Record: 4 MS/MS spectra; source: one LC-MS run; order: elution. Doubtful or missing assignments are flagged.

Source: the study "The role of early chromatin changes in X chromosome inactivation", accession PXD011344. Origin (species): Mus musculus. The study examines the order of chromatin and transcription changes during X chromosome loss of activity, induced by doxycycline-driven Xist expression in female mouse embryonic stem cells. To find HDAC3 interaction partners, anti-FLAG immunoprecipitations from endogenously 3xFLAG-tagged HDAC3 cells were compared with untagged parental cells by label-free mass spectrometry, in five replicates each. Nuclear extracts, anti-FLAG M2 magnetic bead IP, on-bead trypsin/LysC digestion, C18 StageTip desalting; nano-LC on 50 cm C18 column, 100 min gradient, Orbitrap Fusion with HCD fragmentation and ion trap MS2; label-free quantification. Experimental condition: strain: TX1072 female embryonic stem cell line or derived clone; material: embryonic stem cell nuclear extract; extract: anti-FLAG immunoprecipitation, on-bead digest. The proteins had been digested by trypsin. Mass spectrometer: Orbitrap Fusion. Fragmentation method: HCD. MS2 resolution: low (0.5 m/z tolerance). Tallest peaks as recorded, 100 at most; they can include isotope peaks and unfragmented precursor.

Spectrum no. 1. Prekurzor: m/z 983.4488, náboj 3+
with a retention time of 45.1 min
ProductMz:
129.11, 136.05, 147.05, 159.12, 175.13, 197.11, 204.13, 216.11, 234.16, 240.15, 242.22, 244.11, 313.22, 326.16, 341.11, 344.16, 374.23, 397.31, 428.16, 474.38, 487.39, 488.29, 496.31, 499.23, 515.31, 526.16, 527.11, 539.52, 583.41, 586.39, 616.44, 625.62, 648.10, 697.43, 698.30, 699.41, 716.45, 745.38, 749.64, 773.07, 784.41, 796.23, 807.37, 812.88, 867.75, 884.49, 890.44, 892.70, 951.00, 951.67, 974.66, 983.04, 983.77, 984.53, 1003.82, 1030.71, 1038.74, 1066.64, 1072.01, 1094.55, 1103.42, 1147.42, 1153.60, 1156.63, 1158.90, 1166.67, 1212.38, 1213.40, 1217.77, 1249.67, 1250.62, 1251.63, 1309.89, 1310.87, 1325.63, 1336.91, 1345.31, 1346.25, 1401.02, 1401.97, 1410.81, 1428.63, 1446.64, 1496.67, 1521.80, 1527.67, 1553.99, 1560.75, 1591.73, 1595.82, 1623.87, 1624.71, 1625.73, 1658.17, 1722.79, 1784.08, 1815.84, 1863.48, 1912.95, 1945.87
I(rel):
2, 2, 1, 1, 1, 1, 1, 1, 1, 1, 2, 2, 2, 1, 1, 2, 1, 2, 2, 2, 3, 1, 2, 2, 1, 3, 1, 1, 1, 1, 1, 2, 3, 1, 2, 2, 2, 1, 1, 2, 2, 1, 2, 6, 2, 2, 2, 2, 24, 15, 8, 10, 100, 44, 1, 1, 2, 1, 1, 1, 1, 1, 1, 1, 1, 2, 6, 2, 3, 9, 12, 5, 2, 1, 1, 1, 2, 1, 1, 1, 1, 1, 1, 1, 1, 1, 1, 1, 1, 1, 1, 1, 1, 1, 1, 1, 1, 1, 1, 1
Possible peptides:
- RS[+79.9663]SDPALTGLSTSVSDNNFSSEEPSRK	0.60
- RSS[+79.9663]DPALTGLSTSVSDNNFSSEEPSRK	0.40
Taxon: Mus musculus
Ion assignments (top candidate): 147.05: y1+, 487.39: y4+, 244.11: y4++, 616.44: y5+, 745.38: y6+, 1066.64: y9+, 648.10: y11++, 1496.67: y13+, 1595.82: y14+, 1212.38: y23++, 526.16: b4+, 807.37: b7+, 583.41: b11++, 313.22: b3-H3PO4+, 428.16: b4-H3PO4+, 890.44: b8-H2O+, 1147.42: b11-H2O+, 1249.67: b12-NH3+, 951.00: p-H3PO4+++, 488.29: y4+ 13C, 527.11: b4+ 13C

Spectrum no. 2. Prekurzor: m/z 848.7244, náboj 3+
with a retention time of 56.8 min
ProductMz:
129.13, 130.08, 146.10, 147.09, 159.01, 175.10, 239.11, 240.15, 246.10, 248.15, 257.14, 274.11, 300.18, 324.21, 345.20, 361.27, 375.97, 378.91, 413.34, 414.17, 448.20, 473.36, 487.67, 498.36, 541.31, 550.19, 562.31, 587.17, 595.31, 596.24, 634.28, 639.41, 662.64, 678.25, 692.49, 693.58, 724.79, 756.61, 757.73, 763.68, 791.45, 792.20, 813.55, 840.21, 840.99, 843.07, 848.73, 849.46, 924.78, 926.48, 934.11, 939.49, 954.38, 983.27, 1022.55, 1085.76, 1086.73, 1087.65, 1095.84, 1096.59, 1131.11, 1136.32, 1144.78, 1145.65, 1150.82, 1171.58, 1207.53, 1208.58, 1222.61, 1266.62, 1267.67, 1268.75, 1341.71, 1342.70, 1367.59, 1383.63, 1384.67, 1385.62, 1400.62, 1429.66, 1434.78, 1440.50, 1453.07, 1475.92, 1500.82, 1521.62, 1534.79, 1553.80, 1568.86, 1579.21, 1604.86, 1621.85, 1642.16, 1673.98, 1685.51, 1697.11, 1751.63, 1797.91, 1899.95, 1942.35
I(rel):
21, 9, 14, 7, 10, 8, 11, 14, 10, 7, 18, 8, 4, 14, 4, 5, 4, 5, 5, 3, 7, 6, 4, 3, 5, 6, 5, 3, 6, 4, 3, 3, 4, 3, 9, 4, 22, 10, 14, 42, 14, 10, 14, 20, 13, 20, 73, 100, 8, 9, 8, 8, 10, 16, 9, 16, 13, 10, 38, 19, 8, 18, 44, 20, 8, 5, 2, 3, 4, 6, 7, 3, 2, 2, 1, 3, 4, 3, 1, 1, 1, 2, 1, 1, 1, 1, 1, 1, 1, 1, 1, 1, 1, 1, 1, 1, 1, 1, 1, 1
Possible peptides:
- QQPPEPEWIGDGEGTS[+79.9663]PADKVVK	0.95
- QQPPEPEWIGDGEGT[+79.9663]SPADKVVK	0.05
Modifications: phosphorylation on S16; Calculated monoisotopic mass: 2543.1581 Da; Precursor mass error: -2.6 ppm; Taxon: Mus musculus; Order not shown by the fragments: P3-E5, P6-D11, G12-E13, G14-T15, P17-D19, V22-K23
Ion assignments (top candidate): 246.10: y2+, 345.20: y3+, 473.36: y4+, 756.61: y7+, 378.91: y7++, 541.31: y10++, 1267.67: y12+, 634.28: y12++, 983.27: y18++, 1144.78: y21++, 763.68: y21+++, 1208.58: y22++, 257.14: b2+, 639.41: b11++, 1621.85: b15+, 413.34: y8-H3PO4++, 926.48: y9-H3PO4+, 1341.71: y14-H3PO4+, 239.11: b2-H2O+, 240.15: b2-NH3+, 562.31: b5-H2O+, 1150.82: b22-H3PO4++, 129.13: y1-H2O+ or b2++, 1095.84: y20++ or y21-H3PO4++, 843.07: p-H2O+++, 159.01: immonium W, 1268.75: y12+ 13C

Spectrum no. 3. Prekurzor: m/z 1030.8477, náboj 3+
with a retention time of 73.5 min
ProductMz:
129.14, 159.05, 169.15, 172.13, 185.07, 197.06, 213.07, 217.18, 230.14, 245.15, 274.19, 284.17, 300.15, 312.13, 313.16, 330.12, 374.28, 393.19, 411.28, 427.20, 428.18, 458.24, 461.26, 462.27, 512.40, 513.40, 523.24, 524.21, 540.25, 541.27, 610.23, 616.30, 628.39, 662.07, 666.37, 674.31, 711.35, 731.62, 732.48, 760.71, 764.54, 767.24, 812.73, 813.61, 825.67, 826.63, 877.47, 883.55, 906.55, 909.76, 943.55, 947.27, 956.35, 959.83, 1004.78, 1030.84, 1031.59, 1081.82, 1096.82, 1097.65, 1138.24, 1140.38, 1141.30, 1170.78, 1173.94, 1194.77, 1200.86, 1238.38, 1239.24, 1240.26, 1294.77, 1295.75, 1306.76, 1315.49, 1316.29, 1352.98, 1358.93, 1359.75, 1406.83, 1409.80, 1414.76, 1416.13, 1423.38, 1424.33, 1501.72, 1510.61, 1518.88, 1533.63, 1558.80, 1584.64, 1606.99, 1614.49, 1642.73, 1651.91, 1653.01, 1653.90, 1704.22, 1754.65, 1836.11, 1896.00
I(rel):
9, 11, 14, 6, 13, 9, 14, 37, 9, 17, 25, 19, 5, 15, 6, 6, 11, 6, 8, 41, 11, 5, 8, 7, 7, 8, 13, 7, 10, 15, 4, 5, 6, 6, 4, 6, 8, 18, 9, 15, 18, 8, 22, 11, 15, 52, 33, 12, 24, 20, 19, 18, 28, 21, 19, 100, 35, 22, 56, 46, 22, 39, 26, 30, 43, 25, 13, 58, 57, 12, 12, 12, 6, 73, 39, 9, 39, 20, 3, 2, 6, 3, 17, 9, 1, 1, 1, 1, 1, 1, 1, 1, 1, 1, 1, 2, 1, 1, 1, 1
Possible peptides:
- MLESPSVAIYIKDDSRNVYYELNDVR selected as M+1	0.95
Modifications: none; Calculated monoisotopic mass: 3088.5176 Da; Order not shown by the fragments: M1-L2, P5-V7, Y10-I11, K12-D13, S15-N17, V18-E21, L22-D24, V25-R26
Ion assignments: 274.19: y2+, 616.30: y5+, 1170.78: y9+, 764.54: y12++, 1642.73: y13+, 943.55: y15++, 1081.82: y17++, 1138.24: y18++, 1173.94: y19++, 1315.49: y22++, 877.47: y22+++, 1358.93: y23++, 906.55: y23+++, 1423.38: y24++, 245.15: b2+, 374.28: b3+, 461.26: b4+, 540.25: b5-H2O+, 217.18: a2+, 825.67: b15++ or b21+++

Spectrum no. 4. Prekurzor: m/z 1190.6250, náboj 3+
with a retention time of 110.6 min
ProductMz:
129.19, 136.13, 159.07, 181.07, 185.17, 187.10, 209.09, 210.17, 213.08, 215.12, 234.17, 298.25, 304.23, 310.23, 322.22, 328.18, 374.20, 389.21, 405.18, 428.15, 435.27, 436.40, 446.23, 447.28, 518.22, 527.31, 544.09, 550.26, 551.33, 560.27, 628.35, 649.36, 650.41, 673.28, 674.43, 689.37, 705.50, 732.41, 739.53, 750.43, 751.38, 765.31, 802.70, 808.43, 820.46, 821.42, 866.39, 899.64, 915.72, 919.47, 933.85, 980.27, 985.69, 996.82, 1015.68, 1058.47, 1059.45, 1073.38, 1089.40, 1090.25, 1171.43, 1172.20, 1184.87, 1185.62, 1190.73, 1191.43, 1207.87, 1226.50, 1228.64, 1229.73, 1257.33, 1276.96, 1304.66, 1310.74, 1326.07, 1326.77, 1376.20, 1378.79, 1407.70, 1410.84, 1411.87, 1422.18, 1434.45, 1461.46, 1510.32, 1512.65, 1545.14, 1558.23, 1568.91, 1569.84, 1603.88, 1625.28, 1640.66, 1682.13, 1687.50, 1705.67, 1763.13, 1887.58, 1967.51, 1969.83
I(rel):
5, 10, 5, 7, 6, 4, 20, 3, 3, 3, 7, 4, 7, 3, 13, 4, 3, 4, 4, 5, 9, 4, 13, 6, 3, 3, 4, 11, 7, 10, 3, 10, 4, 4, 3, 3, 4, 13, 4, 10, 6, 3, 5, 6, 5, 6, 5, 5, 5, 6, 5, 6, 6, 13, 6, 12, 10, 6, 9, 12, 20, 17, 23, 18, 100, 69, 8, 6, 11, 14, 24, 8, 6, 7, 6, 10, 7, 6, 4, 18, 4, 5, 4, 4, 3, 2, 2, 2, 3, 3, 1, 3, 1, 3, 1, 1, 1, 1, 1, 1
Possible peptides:
- HALLDVTPN[+0.9840]AVDRLNYAQWYPIVVFLNPDSK	0.60
- HALLDVTPNAVDRLN[+0.9840]YAQWYPIVVFLNPDSK	0.15
- HALLDVTPNAVDRLNYAQWYPIVVFLNPDSK selected as M+1	0.15
- HALLDVTPNAVDRLNYAQ[+0.9840]WYPIVVFLNPDSK	0.05
Taxon: Mus musculus
Ion assignments (top candidate): 234.17: y2+, 446.23: y4+, 560.27: y5+, 673.28: y6+, 820.46: y7+, 919.47: y8+, 1228.64: y11+, 1304.66: y22++, 1410.84: y24++, 1461.46: y25++, 1625.28: y28++, 209.09: b2+, 322.22: b3+, 435.27: b4+, 550.26: b5+, 649.36: b6+, 750.43: b7+, 996.82: b18++, 1090.25: b19++, 1171.43: b20++, 1276.96: b22++, 1326.07: b23++, 1376.20: b24++, 129.19: y1-H2O+, 428.15: y4-H2O+, 732.41: b7-H2O+, 181.07: a2+, 1184.87: p-H2O+++, 136.13: immonium Y, 159.07: immonium W, 436.40: b4+ 13C, 650.41: b6+ 13C, 751.38: b7+ 13C